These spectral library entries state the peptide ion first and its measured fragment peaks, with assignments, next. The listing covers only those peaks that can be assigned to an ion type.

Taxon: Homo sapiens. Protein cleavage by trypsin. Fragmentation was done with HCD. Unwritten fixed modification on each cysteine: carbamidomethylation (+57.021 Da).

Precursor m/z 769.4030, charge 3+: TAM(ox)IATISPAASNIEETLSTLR
141.102	8	internal PA-28
145.097	6	a2
169.098	16	internal PA
173.092	7	b2
175.120	19	y1
185.092	6	internal SP
187.144	7	internal TI-28
201.124	6	internal IS
202.082	11	internal SN
215.139	13	internal TI
233.131	9	internal M(ox)I-28
240.134	16	internal PAA
243.134	8	internal IE
256.129	14	b3-64
261.127	8	internal M(ox)I
288.203	7	y2
302.116	6	b3-18
320.128	31	b3
327.167	12	internal SPAA
332.164	9	internal AM(ox)I
389.250	14	y3
405.216	6	a4
415.200	9	b4-18
433.211	12	b4
440.251	8	b5-64
476.285	37	y4
486.238	6	b5-18
504.249	12	b5
541.298	6	b6-64
554.295	7	internal PAASNI
587.287	15	b6-18
589.367	22	y5
605.294	9	b6
690.416	39	y6
700.371	18	b7-18
718.378	6	b7
787.400	13	b8-18
801.447	9	y7-18
802.437	5	y7-17
805.410	7	b8
819.457	46	y7
930.487	17	y8-18
948.499	100	y8
1061.584	27	y9
1175.633	12	y10
1245.643	7	y11-17
1262.662	18	y11
1316.667	6	y12-17
1333.692	9	y12
Certainty: 99%

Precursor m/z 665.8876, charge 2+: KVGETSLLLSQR
101.072	5	imm(Q)
101.108	9	a1
158.093	5	y1-17
175.120	29	y1
187.072	5	internal GE
200.175	5	a2
201.123	7	internal SL
210.160	6	b2-18
211.144	5	b2-17
216.099	5	internal SQ
228.171	9	b2
390.210	12	y3
503.294	14	y4
616.380	16	y5
729.462	10	y6
816.495	23	y7
917.545	34	y8
1046.589	7	y9
1085.605	7	y10-18
1103.606	100	y10
1202.674	40	y11
Certainty: 99%